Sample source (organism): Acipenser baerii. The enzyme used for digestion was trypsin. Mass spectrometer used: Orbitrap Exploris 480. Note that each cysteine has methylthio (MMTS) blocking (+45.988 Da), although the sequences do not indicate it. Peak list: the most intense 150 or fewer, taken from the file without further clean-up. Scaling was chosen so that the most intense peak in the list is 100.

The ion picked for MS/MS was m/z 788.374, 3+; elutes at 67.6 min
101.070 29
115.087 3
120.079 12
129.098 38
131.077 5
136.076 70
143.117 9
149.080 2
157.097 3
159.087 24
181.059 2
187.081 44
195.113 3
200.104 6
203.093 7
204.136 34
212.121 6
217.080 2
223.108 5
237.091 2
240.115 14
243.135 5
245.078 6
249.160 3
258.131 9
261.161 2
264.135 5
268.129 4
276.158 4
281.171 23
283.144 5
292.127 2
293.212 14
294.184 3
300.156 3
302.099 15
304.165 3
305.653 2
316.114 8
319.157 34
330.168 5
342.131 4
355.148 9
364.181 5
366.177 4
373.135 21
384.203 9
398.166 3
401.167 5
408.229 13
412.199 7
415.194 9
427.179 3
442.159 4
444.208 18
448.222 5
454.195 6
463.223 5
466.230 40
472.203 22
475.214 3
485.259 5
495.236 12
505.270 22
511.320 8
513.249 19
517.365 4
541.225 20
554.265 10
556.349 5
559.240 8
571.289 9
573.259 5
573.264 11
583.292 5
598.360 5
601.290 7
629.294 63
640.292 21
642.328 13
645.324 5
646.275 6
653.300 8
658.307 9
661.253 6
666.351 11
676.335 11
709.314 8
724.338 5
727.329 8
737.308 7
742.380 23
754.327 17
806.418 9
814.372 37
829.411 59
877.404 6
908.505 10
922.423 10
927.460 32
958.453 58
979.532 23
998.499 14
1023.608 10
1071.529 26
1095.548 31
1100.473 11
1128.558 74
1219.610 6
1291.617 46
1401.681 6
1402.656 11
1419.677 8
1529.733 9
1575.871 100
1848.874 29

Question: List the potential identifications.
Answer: ADEGVSVSAQQYGLESLYFDGK
Reliability: confident, 99%
Other contenders: none

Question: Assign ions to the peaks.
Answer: 204.14: y2, 319.16: y3, 466.23: y4, 629.29: y5, 742.38: y6, 829.41: y7, 958.45: y8, 1071.53: y9, 1128.56: y10, 1291.62: y11, 1419.68: y12, 316.11: b3, 373.14: b4, 472.20: b5, 559.24: b6, 658.31: b7, 448.22: y4-H2O, 1401.68: y12-H2O, 1402.66: y12-NH3, 1529.73: y13-H2O, 454.20: b5-H2O, 541.23: b6-H2O, 640.29: b7-H2O, 727.33: b8-H2O, 444.21: a5, 157.10: int(GV), 200.10: int(AQ), 217.08: int(ES), 243.14: int(LE), 245.08: int(DE), 264.14: int(QY-CO), 292.13: int(QY), 300.16: int(GLE), 302.10: int(DEG), 330.17: int(LES), 401.17: int(DEGV), 415.19: int(SAQQ), 463.22: int(YGLE), 101.07: immonium Q, 120.08: immonium F, 136.08: immonium Y